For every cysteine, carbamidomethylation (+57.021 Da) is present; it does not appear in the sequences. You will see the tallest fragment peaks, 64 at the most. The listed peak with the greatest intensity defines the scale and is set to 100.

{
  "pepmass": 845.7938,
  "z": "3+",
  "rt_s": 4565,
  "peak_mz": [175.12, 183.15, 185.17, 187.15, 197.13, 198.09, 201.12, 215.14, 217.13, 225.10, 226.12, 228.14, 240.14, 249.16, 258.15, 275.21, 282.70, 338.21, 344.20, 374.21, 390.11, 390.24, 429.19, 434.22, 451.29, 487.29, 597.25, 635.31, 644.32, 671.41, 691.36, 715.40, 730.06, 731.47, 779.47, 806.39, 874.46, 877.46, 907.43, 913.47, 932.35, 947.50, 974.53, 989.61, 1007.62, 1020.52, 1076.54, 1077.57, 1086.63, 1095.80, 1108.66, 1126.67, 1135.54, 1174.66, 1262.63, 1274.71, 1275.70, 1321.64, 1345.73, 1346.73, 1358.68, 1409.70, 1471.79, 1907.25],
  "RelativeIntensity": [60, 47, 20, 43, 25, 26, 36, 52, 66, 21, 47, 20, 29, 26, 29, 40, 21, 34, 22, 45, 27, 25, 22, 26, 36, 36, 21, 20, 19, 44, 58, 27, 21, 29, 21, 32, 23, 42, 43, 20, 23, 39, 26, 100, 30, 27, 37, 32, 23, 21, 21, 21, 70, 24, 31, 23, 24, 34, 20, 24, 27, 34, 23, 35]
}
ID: YGLYHSLLEWFHPLYLLDKK [strong, 90%]
Modified residues: none | Chemical formula: C126H179N27O29 | Precursor error: +9.2 ppm | Explained intensity: 18% | Cleavages seen: 8 of 19 | From protein: Tissue alpha-L-fucosidase (FUCA1, P04066) | Location: 179-198 | Species: Homo sapiens | Order taken from the database: Y1-L8, P13-L14, Y15-L17
Assignments:
275.21 y(2)
390.24 y(3)
779.47 y(6)
989.61 y(8)
1126.67 y(9)
947.50 b(8)
1076.54 b(9)
1262.63 b(10)
1409.70 b(11)
1108.66 y(9)-H2O

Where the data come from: The biological material was derived from Homo sapiens. Sample details: strain: MDA-MB-231; material: conditioned medium (secretome); health: breast cancer; time: 48 h conditioning. Cleavage enzyme: trypsin. Instrument: Q Exactive HF.